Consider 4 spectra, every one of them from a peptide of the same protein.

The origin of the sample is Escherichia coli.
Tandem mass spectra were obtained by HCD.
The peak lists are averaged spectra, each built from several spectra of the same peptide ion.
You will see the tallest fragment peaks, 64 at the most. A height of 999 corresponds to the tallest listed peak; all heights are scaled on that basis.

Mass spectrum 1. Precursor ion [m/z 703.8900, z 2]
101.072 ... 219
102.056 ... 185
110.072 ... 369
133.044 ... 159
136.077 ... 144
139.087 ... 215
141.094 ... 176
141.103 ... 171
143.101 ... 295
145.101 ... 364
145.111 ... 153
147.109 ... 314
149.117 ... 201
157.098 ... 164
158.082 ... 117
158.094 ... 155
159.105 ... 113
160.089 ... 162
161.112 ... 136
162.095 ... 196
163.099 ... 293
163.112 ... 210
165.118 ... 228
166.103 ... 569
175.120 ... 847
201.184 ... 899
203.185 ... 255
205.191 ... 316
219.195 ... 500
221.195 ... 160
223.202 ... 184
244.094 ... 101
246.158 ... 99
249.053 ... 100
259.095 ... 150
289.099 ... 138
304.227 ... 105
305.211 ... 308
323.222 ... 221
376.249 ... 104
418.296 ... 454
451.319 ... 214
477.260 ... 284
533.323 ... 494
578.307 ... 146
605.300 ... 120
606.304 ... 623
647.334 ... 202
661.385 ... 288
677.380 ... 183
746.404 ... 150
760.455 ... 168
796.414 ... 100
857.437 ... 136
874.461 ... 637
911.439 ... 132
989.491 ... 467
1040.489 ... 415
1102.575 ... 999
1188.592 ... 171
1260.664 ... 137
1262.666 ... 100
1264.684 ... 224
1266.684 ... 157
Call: (itraq8)-LDQVC(cam)QLAR [99%]
What each peak is: 101.07 imm Q, 133.04 imm C(cam), 158.09 y1-NH3, 175.12 y1, 246.16 y2, 305.21 whole tag, 418.30 b1, 533.32 b2, 647.33 y5, 661.39 b3, 746.40 y6, 760.46 b4, 857.44 y7-NH3, 874.46 y7, 989.49 y8

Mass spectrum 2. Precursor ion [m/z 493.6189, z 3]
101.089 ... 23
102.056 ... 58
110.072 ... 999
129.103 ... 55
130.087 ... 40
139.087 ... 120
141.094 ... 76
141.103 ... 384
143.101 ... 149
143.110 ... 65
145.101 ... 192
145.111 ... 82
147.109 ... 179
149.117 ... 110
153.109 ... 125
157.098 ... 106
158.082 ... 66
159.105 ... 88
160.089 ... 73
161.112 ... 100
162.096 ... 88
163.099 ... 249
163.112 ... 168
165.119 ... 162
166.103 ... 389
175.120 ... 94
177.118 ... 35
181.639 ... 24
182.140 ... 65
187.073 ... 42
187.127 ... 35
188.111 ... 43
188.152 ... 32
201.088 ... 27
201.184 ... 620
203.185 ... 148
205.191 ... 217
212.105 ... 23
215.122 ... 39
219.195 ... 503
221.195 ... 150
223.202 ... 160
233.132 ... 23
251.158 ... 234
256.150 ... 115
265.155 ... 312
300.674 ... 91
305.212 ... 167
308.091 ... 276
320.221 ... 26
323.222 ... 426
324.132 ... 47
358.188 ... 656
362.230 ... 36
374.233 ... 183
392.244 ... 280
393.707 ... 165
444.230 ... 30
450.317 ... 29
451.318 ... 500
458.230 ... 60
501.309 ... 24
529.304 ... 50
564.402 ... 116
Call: (itraq8)-SHADAELK(itraq8) [99%]
What each peak is: 102.06 imm E, 110.07 imm H, 256.15 b2-H2O(2+), 265.16 b2(2+), 300.67 b3(2+), 305.21 whole tag, 324.13 internal HAD, 358.19 b4(2+), 374.23 y4-NH3(2+), 392.24 b1, 393.71 b5(2+), 451.32 y1, 458.23 b6(2+), 501.31 a2, 529.30 b2, 564.40 y2

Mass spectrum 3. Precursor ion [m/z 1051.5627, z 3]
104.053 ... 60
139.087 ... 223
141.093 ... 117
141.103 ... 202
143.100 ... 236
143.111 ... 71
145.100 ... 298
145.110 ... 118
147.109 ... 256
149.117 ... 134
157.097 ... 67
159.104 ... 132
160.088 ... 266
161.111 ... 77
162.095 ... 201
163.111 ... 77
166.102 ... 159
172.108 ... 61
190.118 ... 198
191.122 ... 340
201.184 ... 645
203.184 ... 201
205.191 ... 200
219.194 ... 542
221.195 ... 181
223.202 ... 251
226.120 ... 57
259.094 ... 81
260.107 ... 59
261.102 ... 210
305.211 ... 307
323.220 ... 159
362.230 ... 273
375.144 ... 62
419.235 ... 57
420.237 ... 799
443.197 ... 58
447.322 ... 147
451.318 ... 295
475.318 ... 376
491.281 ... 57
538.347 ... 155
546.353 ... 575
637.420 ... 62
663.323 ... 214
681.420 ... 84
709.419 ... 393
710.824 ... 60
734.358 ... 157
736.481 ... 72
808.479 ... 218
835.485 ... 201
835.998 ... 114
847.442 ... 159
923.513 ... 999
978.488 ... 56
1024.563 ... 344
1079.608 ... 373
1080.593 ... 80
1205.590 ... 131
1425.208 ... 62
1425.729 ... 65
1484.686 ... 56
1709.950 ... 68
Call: (itraq8)-N(deam)AGDAIMQVYDGTK(itraq8)PMDVVSK(itraq8) [99%]
What each peak is: 104.05 imm M, 305.21 whole tag, 420.24 b1, 443.20 internal PMDV, 451.32 y1, 491.28 b2, 538.35 y2, 637.42 y3, 663.32 b4, 734.36 b5, 736.48 y4, 835.49 y10(2+), 836.00 y10(2+) iso1, 847.44 b6, 978.49 b7, 1079.61 y7, 1205.59 b9

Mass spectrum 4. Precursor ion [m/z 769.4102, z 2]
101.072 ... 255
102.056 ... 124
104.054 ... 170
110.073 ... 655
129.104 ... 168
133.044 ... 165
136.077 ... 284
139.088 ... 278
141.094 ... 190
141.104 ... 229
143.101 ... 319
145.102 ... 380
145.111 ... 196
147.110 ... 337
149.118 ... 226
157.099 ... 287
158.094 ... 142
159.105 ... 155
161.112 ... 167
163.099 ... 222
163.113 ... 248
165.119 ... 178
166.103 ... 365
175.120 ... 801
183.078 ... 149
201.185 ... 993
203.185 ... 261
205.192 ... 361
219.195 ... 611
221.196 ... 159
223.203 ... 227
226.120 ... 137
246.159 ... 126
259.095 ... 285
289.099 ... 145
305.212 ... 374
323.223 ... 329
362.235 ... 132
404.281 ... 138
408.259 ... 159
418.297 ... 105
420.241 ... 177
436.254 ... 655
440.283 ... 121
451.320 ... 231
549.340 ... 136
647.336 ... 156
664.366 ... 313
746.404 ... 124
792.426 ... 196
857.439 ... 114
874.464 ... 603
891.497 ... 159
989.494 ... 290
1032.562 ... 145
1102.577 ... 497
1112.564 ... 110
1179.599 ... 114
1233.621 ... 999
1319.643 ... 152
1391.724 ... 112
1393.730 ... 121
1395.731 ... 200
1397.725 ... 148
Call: (itraq8)-MLDQVC(cam)QLAR [99%]
What each peak is: 101.07 imm Q, 104.05 imm M, 133.04 imm C(cam), 158.09 y1-NH3, 175.12 y1, 246.16 y2, 305.21 whole tag, 408.26 a1, 436.25 b1, 549.34 b2, 647.34 y5, 664.37 b3, 746.40 y6, 792.43 b4, 857.44 y7-NH3, 874.46 y7, 891.50 b5, 989.49 y8, 1102.58 y9, 1179.60 b7

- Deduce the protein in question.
  3'(2'),5'-bisphosphate nucleotidase CysQ (cysQ, P22255).

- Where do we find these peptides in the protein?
  MLDQVCQLAR (1-10), LDQVCQLAR (2-10), NAGDAIMQVYDGTKPMDVVSK (11-31), SHADAELK (157-164).

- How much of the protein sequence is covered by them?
  16% of the protein: 39 of 246 residues.